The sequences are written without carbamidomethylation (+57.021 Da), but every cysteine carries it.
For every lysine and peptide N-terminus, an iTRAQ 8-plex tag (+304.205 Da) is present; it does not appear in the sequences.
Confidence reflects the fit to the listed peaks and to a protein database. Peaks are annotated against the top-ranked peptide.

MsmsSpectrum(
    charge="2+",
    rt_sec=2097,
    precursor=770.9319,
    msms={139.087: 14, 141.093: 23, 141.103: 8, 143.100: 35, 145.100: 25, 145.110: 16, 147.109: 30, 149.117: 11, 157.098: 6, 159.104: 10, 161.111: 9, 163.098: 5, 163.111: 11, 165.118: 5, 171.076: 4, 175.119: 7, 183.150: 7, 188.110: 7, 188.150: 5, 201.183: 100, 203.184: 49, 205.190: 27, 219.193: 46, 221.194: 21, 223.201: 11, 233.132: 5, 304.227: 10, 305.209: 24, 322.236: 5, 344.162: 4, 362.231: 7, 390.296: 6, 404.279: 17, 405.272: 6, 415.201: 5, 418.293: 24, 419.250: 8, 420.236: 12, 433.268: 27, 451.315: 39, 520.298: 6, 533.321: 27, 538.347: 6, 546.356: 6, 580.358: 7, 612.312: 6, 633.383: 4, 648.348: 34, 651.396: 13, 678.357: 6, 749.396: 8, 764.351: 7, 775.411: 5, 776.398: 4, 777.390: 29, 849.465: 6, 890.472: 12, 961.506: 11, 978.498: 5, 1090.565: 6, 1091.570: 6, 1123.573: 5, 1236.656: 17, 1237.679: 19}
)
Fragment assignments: y1 451.315, b3 648.348, b4 777.390, b2 533.321, b1 418.293, cleaved tag 305.209, y3 651.396, b5 890.472, b6 961.506, a4 749.396, y2 580.358, a1 390.296, y7 1123.573, y3-H2O 633.383
Plausible peptides:
* LDDEIAQ(deam)K [0.99]
Elemental formula: C53[13C]14H113N15[15N]2O23 | Mass error: -7.3 ppm | Backbone bonds with an ion: 7 of 7 | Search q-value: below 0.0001 | Protein match: Myosin-11 (MYH11, P35749) | Neutral mass: 1539.849 Da | Order not shown by the fragments: none

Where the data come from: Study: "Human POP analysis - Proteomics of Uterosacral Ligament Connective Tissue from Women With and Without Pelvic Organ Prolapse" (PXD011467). Source species: Homo sapiens. Proteins were digested with trypsin. Mass spectrometer used: Q Exactive.